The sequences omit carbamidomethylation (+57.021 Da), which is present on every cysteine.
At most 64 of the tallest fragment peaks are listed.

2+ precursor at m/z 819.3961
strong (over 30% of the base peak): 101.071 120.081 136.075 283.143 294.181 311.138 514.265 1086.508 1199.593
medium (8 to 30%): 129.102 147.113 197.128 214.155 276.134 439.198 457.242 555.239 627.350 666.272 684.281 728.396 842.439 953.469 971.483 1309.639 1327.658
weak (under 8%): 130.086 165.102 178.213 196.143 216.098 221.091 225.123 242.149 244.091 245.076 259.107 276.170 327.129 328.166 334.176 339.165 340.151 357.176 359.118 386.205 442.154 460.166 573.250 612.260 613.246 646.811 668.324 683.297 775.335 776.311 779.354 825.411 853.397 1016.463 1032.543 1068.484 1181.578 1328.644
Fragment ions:
147.113: y1 +K
294.181: y2 +F
457.242: y3 +Y
514.265: y4 +G
627.350: y5 +I
728.396: y6 +T
842.439: y7 +N
971.483: y8 +E
1086.508: y9 +D
1199.593: y10 +L
1327.658: y11 +Q
311.138: b2 +YF
439.198: b3 +Q
129.102: y1-H2O
130.086: y1-NH3
276.170: y2-H2O
825.411: y7-NH3
953.469: y8-H2O
1181.578: y10-H2O
1309.639: y11-H2O
283.143: a2
214.155: internal QL-CO
216.098: internal NT
221.091: internal GY
242.149: internal QL
244.091: internal EN
245.076: internal DE
276.134: internal FQ
334.176: internal IGY
357.176: internal QLD
359.118: internal DEN
386.205: internal NTIG
460.166: internal DENT
101.071: immonium Q
120.081: immonium F
136.075: immonium Y
Rank 1: YFQLDENTIGYFK, probability 99%
Modifications: none | Formula: C78H108N16O23 | Precursor mass error: +0.2 ppm | Share of listed intensity explained: 85% | Cleavages seen: 11 of 12 | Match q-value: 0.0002 | Stretches of unproven order: Y1-F2

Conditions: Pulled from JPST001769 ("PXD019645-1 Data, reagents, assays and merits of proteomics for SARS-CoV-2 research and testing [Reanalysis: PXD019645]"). Cell line proteomes, likely fractionated for deep coverage and in part stable isotope labelled; LC-MS/MS on Orbitrap Fusion Lumos; reprocessed with MaxQuant. Proteolytic enzyme: trypsin. MS used: Orbitrap Fusion Lumos.